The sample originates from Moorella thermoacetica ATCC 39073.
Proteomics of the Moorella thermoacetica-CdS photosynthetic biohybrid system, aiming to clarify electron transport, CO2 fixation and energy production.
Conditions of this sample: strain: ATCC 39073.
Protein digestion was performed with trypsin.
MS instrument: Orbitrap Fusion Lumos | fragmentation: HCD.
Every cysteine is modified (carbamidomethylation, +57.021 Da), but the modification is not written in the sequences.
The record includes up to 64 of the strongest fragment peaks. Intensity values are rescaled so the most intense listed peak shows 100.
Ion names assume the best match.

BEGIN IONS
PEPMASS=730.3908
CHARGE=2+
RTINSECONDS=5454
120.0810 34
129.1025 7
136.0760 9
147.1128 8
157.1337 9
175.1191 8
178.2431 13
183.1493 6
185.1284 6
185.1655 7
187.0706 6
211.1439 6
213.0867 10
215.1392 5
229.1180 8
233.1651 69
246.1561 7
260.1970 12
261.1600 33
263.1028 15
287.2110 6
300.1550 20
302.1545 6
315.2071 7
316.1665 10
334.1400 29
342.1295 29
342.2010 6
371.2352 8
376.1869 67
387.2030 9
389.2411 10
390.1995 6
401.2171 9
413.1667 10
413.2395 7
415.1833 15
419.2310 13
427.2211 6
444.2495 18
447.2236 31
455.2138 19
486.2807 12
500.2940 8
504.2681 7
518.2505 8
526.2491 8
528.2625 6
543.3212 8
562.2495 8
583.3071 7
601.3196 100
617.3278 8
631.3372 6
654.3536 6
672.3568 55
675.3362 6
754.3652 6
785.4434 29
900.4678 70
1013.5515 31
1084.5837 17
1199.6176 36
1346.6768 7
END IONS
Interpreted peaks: y1 +K at 147.1128, y2 +L at 260.1970, y3 +E at 389.2411, y4 +D at 504.2681, y5 +P at 601.3196, y6 +A at 672.3568, y7 +I at 785.4434, y8 +D at 900.4678, y9 +I at 1013.5515, y10 +A at 1084.5837, y11 +D at 1199.6176, y12 +F at 1346.6768, b2 +IF at 261.1600, b3 +D at 376.1869, b4 +A at 447.2236, b6 +ID at 675.3362, y1-H2O at 129.1025, y5-H2O at 583.3071, a2 at 233.1651, a4 at 419.2310, internal AI-CO at 157.1337, internal AI at 185.1284, internal DA at 187.0706, internal PD at 213.0867, internal ID at 229.1180, internal FD at 263.1028, internal DAI at 300.1550, internal FDA at 334.1400, internal PDE at 342.1295, internal IDI at 342.2010, internal APDE at 413.1667, internal AIDI at 413.2395, internal DAID at 415.1833, internal PDEL at 455.2138, Imm-F at 120.0810
Candidate peptides:
1. IFDAIDIAPDELK	0.99
Calculated mass: 1458.7606 Da
Precursor error: +4.4 ppm
Share of listed intensity explained: 79%
Measured neutral mass: 1458.767 Da
Order taken from the database: none